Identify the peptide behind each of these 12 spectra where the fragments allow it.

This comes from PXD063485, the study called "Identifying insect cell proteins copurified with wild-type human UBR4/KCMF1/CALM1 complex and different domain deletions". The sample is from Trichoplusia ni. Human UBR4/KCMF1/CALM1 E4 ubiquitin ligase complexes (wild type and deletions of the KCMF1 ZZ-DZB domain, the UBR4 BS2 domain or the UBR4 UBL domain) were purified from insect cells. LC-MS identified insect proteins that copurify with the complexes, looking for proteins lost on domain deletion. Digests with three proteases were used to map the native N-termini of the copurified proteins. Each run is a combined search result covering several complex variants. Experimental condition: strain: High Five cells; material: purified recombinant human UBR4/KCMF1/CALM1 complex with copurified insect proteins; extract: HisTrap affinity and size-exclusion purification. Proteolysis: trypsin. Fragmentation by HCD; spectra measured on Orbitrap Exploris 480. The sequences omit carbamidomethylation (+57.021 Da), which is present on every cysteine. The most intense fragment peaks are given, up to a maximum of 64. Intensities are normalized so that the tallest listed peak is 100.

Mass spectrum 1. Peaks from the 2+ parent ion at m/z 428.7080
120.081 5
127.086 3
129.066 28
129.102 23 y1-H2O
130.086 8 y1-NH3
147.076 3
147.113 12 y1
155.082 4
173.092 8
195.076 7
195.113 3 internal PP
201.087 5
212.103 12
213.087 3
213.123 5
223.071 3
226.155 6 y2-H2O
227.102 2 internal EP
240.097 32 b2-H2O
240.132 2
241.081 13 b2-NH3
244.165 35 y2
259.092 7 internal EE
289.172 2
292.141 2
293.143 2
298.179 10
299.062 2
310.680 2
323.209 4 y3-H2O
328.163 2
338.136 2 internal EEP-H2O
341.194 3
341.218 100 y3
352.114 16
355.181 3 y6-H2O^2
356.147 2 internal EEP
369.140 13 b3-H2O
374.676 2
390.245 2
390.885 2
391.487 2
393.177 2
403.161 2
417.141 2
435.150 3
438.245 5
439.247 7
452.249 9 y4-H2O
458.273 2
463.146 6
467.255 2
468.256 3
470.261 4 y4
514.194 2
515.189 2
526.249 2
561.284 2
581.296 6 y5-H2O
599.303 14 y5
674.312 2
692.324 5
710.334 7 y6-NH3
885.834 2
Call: EQEEPPK
Conf.: 0.98

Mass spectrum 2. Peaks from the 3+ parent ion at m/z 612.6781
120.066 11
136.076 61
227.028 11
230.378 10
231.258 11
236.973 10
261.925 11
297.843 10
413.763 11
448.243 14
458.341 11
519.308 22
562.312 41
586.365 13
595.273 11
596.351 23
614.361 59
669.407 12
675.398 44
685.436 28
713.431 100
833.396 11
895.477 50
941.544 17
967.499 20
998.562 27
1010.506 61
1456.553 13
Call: no confident match

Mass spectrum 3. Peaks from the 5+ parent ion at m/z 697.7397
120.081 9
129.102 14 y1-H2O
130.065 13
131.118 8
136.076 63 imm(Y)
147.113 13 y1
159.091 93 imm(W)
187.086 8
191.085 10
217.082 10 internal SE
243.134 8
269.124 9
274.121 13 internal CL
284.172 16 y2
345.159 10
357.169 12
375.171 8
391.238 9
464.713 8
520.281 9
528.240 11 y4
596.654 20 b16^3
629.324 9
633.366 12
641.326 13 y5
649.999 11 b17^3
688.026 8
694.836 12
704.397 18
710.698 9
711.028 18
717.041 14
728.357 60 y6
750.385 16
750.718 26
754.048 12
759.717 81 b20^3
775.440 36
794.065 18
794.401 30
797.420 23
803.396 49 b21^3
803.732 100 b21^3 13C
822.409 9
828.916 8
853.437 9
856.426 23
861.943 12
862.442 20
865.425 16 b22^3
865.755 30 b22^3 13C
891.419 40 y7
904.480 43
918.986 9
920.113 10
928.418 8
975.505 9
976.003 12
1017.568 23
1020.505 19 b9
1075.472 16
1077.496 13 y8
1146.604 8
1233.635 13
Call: QRLSSLYGDIRRGVADCLSEMWYSLDEHK
Conf.: 0.90

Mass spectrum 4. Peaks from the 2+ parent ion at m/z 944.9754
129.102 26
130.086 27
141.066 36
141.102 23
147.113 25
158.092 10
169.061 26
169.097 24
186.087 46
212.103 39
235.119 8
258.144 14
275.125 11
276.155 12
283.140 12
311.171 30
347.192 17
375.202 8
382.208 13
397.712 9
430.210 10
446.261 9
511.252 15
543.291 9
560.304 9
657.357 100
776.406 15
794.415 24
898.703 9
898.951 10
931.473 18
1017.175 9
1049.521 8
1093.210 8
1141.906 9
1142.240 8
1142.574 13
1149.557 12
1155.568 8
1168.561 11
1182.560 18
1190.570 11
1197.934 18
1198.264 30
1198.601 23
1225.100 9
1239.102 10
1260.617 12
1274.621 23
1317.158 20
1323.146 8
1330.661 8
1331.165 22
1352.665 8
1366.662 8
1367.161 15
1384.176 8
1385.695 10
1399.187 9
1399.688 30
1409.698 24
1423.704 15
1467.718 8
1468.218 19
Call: no reliable match

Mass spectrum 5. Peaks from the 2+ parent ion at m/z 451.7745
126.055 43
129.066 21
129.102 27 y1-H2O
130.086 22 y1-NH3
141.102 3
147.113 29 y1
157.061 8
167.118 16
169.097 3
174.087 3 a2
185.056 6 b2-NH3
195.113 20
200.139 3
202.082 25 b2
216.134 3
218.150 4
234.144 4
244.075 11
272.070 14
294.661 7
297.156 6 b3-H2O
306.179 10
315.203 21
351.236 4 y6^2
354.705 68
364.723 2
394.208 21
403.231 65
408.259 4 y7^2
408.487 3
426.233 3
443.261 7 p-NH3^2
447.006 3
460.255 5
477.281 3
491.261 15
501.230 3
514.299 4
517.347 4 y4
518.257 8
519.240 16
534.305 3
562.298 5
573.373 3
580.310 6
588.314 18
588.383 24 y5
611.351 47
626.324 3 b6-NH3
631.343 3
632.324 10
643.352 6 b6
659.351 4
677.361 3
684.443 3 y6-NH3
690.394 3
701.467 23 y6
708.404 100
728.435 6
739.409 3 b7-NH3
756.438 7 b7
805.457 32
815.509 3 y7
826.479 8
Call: SNLARTLK
Conf.: 0.95

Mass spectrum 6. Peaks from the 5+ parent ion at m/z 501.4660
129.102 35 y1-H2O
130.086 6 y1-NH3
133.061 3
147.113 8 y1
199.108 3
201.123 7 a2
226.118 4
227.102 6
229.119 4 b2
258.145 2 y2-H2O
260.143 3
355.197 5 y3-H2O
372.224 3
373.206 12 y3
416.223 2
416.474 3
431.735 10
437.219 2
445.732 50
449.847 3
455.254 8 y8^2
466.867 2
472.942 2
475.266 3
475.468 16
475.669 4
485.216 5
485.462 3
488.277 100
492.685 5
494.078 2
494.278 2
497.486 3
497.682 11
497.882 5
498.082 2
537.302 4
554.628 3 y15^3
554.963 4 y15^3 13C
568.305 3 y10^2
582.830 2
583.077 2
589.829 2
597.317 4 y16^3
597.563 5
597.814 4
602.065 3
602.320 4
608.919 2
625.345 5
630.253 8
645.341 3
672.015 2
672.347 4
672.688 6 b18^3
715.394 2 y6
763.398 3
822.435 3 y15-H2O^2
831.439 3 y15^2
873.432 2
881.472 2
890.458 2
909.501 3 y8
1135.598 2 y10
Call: VEMKPEKPAETKPEPPKVDPEK
Conf.: 0.90

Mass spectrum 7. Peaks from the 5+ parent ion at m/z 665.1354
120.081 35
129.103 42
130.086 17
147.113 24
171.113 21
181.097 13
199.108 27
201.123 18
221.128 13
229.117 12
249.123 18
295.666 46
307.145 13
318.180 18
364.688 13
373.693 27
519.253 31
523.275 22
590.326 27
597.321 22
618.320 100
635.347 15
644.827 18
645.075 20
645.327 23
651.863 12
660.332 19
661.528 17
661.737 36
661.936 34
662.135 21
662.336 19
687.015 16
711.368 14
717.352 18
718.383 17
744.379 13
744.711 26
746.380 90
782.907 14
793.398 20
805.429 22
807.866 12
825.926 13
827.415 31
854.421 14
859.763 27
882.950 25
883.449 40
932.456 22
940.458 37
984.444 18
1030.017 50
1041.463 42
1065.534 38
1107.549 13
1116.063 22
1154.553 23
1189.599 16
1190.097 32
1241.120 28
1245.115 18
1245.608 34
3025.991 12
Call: unassigned

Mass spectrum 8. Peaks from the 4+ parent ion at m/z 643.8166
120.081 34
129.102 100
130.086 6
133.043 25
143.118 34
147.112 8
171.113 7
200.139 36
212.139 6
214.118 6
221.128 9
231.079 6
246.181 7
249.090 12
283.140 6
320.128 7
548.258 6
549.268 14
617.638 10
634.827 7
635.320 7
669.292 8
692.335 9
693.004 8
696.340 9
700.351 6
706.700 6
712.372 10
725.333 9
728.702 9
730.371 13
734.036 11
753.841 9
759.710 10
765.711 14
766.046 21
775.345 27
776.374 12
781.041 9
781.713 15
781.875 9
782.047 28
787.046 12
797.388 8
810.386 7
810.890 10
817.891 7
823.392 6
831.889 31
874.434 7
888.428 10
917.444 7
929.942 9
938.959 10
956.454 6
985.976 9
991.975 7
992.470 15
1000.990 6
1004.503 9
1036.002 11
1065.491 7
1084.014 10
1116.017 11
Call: unassigned

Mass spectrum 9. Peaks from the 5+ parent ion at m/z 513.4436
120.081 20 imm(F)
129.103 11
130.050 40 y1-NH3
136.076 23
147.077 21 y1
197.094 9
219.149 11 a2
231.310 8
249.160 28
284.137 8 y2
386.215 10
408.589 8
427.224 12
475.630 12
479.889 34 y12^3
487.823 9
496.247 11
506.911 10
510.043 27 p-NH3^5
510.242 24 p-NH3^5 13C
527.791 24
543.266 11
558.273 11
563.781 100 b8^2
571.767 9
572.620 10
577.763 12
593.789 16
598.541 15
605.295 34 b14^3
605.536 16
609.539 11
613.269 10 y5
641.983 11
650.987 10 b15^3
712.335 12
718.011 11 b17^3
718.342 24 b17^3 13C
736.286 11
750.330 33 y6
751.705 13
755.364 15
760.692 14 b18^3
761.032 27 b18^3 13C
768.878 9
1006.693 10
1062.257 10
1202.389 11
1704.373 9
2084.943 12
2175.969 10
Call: FVERHWRDHRDHAAHSNQHQ
Conf.: 0.85
Next best: something unlisted, probability 0.15

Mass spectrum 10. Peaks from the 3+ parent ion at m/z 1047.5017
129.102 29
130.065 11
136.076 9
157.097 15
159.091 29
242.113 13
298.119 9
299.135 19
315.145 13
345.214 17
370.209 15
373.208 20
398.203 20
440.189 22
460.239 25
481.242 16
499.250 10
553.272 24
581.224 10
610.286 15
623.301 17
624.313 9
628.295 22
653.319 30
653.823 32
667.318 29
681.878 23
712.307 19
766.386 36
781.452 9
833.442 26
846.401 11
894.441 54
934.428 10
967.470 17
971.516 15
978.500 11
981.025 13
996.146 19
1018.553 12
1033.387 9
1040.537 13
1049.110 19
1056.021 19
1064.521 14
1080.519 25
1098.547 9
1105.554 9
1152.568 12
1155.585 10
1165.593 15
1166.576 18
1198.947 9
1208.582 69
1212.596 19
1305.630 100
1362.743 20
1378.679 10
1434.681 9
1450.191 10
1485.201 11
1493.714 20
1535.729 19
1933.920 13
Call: no peptide assigned

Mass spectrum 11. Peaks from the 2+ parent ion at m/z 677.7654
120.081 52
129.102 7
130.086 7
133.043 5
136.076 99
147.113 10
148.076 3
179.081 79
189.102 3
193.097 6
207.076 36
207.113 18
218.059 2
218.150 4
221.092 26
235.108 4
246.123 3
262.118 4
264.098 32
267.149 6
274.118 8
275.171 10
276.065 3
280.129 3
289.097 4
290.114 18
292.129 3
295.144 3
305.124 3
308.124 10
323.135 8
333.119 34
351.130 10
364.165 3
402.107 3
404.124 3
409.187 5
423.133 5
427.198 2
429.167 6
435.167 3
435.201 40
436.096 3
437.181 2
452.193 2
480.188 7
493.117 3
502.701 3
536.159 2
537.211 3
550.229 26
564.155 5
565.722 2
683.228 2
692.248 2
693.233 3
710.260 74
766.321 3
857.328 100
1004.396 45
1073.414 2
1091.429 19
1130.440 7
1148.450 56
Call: no peptide assigned

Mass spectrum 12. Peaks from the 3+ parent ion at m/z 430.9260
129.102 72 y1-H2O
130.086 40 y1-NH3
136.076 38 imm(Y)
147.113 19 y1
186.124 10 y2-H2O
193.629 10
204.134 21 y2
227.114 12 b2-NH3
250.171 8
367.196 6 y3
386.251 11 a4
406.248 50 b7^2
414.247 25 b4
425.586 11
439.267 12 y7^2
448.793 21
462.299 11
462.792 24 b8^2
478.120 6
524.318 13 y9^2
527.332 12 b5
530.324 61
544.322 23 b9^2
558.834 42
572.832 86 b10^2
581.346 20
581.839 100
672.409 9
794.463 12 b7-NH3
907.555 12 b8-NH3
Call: SRGILQRLYGK
Conf.: 0.98